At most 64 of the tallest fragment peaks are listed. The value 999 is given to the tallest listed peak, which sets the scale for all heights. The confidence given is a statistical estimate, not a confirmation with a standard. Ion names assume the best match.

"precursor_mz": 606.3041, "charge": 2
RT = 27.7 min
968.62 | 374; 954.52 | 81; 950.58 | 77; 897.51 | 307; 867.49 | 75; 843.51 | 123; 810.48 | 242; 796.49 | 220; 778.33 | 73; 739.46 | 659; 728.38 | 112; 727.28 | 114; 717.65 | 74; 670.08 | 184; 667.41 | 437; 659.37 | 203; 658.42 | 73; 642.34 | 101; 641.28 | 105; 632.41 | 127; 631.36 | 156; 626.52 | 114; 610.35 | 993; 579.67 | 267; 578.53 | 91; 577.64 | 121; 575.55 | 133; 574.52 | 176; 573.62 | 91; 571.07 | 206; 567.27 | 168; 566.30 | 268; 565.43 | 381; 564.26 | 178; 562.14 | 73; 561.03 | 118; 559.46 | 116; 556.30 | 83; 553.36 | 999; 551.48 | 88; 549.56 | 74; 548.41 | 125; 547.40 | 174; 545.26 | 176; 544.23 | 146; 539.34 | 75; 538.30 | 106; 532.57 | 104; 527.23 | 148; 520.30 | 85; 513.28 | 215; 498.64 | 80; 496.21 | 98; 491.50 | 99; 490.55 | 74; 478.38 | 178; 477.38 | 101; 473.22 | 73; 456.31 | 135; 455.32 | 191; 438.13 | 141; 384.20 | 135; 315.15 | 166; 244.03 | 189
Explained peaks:
ion	m/z
b2	244.03
b3	315.15
b4-H2O	384.20
y4	456.31
b5	473.22
y5	553.36
y6	610.35
b7-H2O	641.28
b7	659.37
y7	739.46
y8	810.48
y9	897.51
y10-H2O	950.58
y10	968.62
Potential peptides: {"GE[Carbamidomethyl]ASAEGPPLAR": 0.40, "[Carbamidomethyl]-GEASAEGPPLAR": 0.30, "another sequence or form": 0.30}
The peaks do not settle the modification site.
Precursor neutral mass: 1210.594 Da

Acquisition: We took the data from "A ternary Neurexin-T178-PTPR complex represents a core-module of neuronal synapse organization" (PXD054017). Species listed for the study: Mus musculus and Rattus norvegicus. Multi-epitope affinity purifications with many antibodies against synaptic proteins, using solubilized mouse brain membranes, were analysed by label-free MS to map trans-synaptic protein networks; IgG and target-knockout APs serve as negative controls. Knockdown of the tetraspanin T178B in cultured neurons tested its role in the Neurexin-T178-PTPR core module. Recorded for this sample: material: brain membrane fraction; treatment: affinity purification with anti-RTN4R; method: Orbitrap Elite, CID top10. The peptides come from proteins digested with trypsin. Fragment tolerance: 0.5 m/z.